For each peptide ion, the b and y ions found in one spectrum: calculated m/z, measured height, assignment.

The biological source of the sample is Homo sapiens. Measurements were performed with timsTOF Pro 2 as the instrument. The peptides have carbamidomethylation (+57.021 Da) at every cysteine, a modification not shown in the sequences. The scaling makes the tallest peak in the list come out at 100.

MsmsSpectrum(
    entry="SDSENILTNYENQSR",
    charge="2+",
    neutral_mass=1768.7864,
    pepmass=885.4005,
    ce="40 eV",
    peaks={
    1237.617: (89, "y10"),
    1124.533: (63, "y9"),
    1011.449: (37, "y8"),
    910.401: (100, "y7"),
    860.400: (41, "b8"),
    796.358: (35, "y6"),
    759.352: (38, "b7"),
    646.268: (59, "b6"),
    633.295: (66, "y5"),
    533.184: (65, "b5"),
    504.252: (84, "y4"),
    419.141: (38, "b4")
}
)

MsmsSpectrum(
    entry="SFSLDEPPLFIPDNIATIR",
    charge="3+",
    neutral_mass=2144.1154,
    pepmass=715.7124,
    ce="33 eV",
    peaks={
    1246.635: (25, "b11"),
    1159.647: (45, "y10"),
    1133.551: (42, "b10"),
    1012.579: (41, "y9"),
    986.483: (53, "b9"),
    899.495: (49, "y8"),
    873.399: (53, "b8"),
    802.442: (52, "y7"),
    776.346: (23, "b7"),
    733.922: (54, "y13^2"),
    679.293: (56, "b6"),
    460.288: (68, "y4"),
    450.251: (100, "y8^2"),
    435.224: (58, "b4"),
    288.203: (70, "y2")
}
)

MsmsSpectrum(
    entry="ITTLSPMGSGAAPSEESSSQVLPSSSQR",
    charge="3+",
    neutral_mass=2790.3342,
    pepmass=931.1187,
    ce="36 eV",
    peaks={
    1238.585: (50, "y25^2"),
    1175.601: (30, "y11"),
    1138.527: (43, "y23^2"),
    1088.569: (29, "y10"),
    1087.545: (17, "b12"),
    1016.508: (39, "b11"),
    1001.537: (40, "y9"),
    952.453: (42, "y19^2"),
    888.450: (45, "b9"),
    888.424: (41, "y17^2"),
    873.479: (40, "y8"),
    852.905: (54, "y16^2"),
    801.417: (21, "b8"),
    774.410: (100, "y7"),
    744.396: (27, "b7"),
    696.342: (53, "y13^2"),
    661.326: (85, "y6"),
    564.274: (31, "y5"),
    544.788: (49, "y10^2"),
    516.303: (47, "b5"),
    429.271: (29, "b4"),
    390.210: (26, "y3"),
    331.167: (66, "y6^2"),
    316.187: (30, "b3")
}
)

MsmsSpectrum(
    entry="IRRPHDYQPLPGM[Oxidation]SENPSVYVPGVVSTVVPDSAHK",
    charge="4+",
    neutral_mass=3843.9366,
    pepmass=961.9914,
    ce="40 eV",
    peaks={
    1491.817: (9, "y15"),
    1403.211: (10, "b25^2"),
    1392.748: (25, "y14"),
    1353.677: (23, "b24^2"),
    1304.142: (26, "b23^2"),
    1238.674: (21, "y12"),
    1227.105: (62, "b21^2"),
    1177.571: (37, "b20^2"),
    1163.607: (29, "b9"),
    1139.605: (41, "y11"),
    1096.039: (22, "b19^2"),
    1046.505: (20, "b18^2"),
    1040.537: (42, "y10"),
    1026.542: (28, "y20^2"),
    954.463: (27, "b16^2"),
    953.505: (51, "y9"),
    897.441: (26, "b15^2"),
    852.457: (43, "y8"),
    827.944: (40, "y16^2"),
    789.404: (38, "b13^2"),
    775.432: (17, "b6"),
    753.389: (92, "y7"),
    746.412: (37, "y15^2"),
    696.878: (100, "y14^2"),
    654.321: (91, "y6"),
    638.849: (70, "b10^2"),
    570.306: (34, "y11^2"),
    557.268: (30, "y5"),
    520.772: (60, "y10^2"),
    477.256: (32, "y9^2"),
    442.241: (41, "y4"),
    327.664: (54, "y6^2"),
    284.172: (36, "y2")
}
)

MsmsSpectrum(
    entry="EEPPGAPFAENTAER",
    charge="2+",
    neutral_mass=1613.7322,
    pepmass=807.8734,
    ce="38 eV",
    peaks={
    1259.601: (25, "y12"),
    1240.548: (15, "b12"),
    1105.527: (25, "y10"),
    1034.490: (100, "y9"),
    896.415: (19, "b9"),
    790.369: (24, "y7"),
    719.332: (25, "y6"),
    590.289: (44, "y5"),
    581.257: (70, "b6"),
    510.219: (26, "b5"),
    476.246: (29, "y4"),
    453.198: (23, "b4"),
    356.145: (34, "b3")
}
)